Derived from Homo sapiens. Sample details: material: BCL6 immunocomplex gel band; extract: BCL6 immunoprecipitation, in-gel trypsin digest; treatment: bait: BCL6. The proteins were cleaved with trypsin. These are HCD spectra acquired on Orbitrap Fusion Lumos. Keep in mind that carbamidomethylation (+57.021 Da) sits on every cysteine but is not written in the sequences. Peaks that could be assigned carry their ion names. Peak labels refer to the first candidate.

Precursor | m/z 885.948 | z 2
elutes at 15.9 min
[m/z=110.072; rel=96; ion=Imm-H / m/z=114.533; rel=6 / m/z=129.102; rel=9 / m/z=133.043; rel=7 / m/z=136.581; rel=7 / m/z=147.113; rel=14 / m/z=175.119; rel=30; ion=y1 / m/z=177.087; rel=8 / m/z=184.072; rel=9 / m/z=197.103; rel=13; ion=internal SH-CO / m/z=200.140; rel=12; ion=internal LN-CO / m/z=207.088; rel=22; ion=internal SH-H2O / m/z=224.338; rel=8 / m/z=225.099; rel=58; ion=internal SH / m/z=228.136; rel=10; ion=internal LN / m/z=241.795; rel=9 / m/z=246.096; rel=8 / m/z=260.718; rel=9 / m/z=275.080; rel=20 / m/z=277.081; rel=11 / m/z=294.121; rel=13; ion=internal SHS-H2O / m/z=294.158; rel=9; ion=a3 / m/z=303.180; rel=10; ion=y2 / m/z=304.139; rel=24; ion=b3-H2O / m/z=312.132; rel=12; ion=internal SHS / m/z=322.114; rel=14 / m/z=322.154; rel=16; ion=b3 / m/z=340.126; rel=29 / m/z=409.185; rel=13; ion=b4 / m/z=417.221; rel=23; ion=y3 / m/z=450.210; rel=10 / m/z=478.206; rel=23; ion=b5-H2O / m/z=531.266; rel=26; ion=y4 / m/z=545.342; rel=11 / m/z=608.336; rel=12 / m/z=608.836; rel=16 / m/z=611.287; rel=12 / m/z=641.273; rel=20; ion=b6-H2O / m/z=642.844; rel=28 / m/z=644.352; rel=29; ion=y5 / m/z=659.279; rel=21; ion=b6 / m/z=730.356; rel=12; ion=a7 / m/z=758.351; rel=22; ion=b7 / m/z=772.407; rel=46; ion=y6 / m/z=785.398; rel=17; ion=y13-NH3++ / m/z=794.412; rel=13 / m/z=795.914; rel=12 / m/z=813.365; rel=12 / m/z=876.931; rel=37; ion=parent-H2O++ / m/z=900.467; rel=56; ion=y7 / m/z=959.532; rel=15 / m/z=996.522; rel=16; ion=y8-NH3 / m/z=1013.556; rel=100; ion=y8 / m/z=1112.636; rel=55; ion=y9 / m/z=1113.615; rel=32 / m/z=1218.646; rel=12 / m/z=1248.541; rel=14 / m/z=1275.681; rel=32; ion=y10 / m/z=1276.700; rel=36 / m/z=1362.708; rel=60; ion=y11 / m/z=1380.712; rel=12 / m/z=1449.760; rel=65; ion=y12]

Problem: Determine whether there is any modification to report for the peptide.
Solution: None.

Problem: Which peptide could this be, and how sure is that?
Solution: PSHSSYVLQQLNNQR
Estimated confidence: almost certain

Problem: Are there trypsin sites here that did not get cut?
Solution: No missed sites.

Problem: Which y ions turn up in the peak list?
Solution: y1, y2, y3, y4, y5, y6, y7, y8, y9, y10, y11 and y12.